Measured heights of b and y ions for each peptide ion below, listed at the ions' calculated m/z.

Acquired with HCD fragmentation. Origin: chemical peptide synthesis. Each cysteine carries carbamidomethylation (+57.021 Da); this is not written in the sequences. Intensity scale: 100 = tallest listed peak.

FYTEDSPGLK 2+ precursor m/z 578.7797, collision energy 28
(147.113,3%) y1
(260.197,1%) y2
(311.139,25%) b2
(317.218,1%) y3
(373.190,1%) y7^2+
(412.187,5%) b3
(414.271,12%) y4
(423.714,4%) y8^2+
(501.303,10%) y5
(505.245,4%) y9^2+
(541.229,1%) b4
(616.330,15%) y6
(656.256,1%) b5
(743.288,1%) b6
(745.373,18%) y7
(846.420,100%) y8
(897.362,1%) b8
(1009.484,10%) y9

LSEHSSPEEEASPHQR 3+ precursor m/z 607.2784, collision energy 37
(175.119,22%) y1
(201.123,12%) b2
(220.622,26%) y3^2+
(269.148,37%) y4^2+
(303.178,21%) y2
(312.664,14%) y5^2+
(434.196,6%) b8^2+
(440.236,30%) y3
(467.225,12%) b4
(537.289,100%) y4
(554.257,11%) b5
(563.238,6%) b10^2+
(590.273,6%) y10^2+
(624.321,58%) y5
(641.289,22%) b6
(695.358,58%) y6
(824.401,25%) y7
(867.384,32%) b8
(953.444,25%) y8
(996.427,18%) b9
(1125.469,10%) b10
(1179.539,10%) y10

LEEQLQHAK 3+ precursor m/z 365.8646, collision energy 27
(147.113,32%) y1
(178.108,2%) y3^2+
(218.150,58%) y2
(243.134,46%) b2
(298.679,12%) y5^2+
(355.209,97%) y3
(362.709,11%) y6^2+
(372.177,5%) b3
(427.230,20%) y7^2+
(475.241,4%) b8^2+
(483.267,100%) y4
(491.751,26%) y8^2+
(500.235,12%) b4
(596.352,98%) y5
(613.319,2%) b5
(724.410,35%) y6
(853.453,4%) y7

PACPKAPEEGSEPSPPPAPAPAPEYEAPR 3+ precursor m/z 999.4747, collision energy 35
(169.097,19%) b2
(175.119,3%) y1
(272.172,5%) y2
(329.128,21%) b3
(343.209,11%) y3
(426.181,1%) b4
(431.209,12%) y7^2+
(466.727,1%) y8^2+
(472.251,1%) y4
(515.254,13%) y9^2+
(550.772,2%) y10^2+
(554.276,7%) b5
(562.756,2%) b11^2+
(599.299,12%) y11^2+
(625.313,21%) b6
(627.277,5%) b12^2+
(634.817,2%) y12^2+
(635.315,10%) y5
(675.803,2%) b13^2+
(683.344,7%) y13^2+
(719.319,1%) b14^2+
(722.365,2%) b7
(731.870,100%) y14^2+
(764.357,3%) y6
(767.846,1%) b15^2+
(780.396,60%) y15^2+
(816.372,2%) b16^2+
(823.912,1%) y16^2+
(851.408,2%) b8
(861.410,20%) y7
(932.447,4%) y8
(980.451,4%) b9
(1029.500,38%) y9
(1037.472,2%) b10
(1100.537,6%) y10
(1124.504,2%) b11
(1181.555,1%) b24^2+
(1197.590,61%) y11
(1253.547,15%) b12
(1268.627,10%) y12
(1350.599,2%) b13
(1365.680,43%) y13
(1437.631,15%) b14
(1462.733,28%) y14
(1559.785,6%) y15
(1646.817,2%) y16

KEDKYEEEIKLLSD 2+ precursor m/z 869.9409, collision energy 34
(134.045,7%) y1
(221.077,73%) y2
(258.145,19%) b2
(334.161,22%) y3
(373.172,65%) b3
(447.245,7%) y4
(461.711,4%) b7^2+
(501.267,50%) b4
(526.233,15%) b8^2+
(575.340,46%) y5
(582.775,20%) b9^2+
(646.822,46%) b10^2+
(664.330,21%) b5
(683.859,4%) y11^2+
(688.424,10%) y6
(703.364,100%) b11^2+
(741.372,4%) y12^2+
(759.906,47%) b12^2+
(793.373,26%) b6
(803.422,12%) b13^2+
(805.893,3%) y13^2+
(817.467,5%) y7
(922.415,21%) b7
(946.509,4%) y8
(1051.458,46%) b8
(1075.552,3%) y9
(1164.542,73%) b9
(1238.615,4%) y10
(1292.637,10%) b10
(1405.721,3%) b11

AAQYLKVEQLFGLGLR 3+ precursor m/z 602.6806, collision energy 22
(143.081,17%) b2
(175.119,3%) y1
(271.140,22%) b3
(288.203,3%) y2
(331.703,25%) y6^2+
(338.195,1%) b6^2+
(345.224,26%) y3
(388.245,8%) y7^2+
(434.203,9%) b4
(458.309,15%) y4
(515.330,99%) y5
(547.287,16%) b5
(566.330,1%) y10^2+
(572.822,46%) b10^2+
(630.377,15%) y11^2+
(646.356,17%) b11^2+
(662.398,100%) y6
(674.867,12%) b12^2+
(675.382,12%) b6
(686.919,32%) y12^2+
(731.409,3%) b13^2+
(768.451,98%) y13^2+
(774.451,6%) b7
(775.482,24%) y7
(832.480,53%) y14^2+
(867.999,3%) y15^2+
(903.493,13%) b8
(1031.552,29%) b9
(1144.636,23%) b10
(1348.726,1%) b12

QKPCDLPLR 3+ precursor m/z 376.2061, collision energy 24
(175.119,12%) y1
(193.132,20%) y3^2+
(249.674,1%) y4^2+
(288.203,9%) y2
(315.139,3%) b5^2+
(354.214,1%) b3
(371.681,1%) b6^2+
(385.256,100%) y3
(435.729,21%) y7^2+
(498.340,9%) y4
(499.776,5%) y8^2+
(613.367,7%) y5
(629.271,6%) b5
(773.397,4%) y6
(870.450,10%) y7

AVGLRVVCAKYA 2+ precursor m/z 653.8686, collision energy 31
(171.113,9%) b2
(253.118,30%) y2
(381.213,8%) y3
(428.247,5%) b8^2+
(497.319,5%) b5
(527.813,8%) b10^2+
(596.388,5%) b6
(609.345,86%) b11^2+
(618.350,4%) y11^2+
(695.456,30%) b7
(855.487,34%) b8
(926.524,100%) b9
(1054.619,50%) b10
(1136.625,8%) y10

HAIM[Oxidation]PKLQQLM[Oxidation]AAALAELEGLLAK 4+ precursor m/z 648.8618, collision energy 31
(147.113,8%) y1
(209.103,6%) b2
(218.150,10%) y2
(322.187,7%) b3
(331.234,10%) y3
(372.237,6%) y7^2+
(392.890,9%) b10^3+
(441.902,48%) b11^3+
(465.581,26%) b12^3+
(469.223,22%) b4
(472.277,4%) y9^2+
(489.260,21%) b13^3+
(501.340,30%) y5
(512.939,15%) b14^3+
(532.289,12%) b9^2+
(550.634,6%) b15^3+
(574.313,5%) b16^3+
(588.832,17%) b10^2+
(630.382,35%) y6
(662.349,17%) b11^2+
(697.868,42%) b12^2+
(733.386,50%) b13^2+
(743.466,44%) y7
(768.905,100%) b14^2+
(825.447,24%) b15^2+
(860.966,13%) b16^2+
(872.509,50%) y8
(925.487,28%) b17^2+
(943.546,54%) y9
(1056.630,18%) y10
(1127.667,13%) y11

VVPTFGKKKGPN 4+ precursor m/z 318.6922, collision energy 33
(133.061,36%) y1
(199.144,53%) b2
(230.114,49%) y2
(287.135,57%) y3
(336.214,15%) y6^2+
(358.542,21%) y10^3+
(364.724,77%) y7^2+
(415.230,91%) y4
(438.259,98%) y8^2+
(488.782,95%) y9^2+
(537.309,26%) y10^2+
(543.325,83%) y5
(671.420,16%) y6
(728.441,100%) y7
(875.510,14%) y8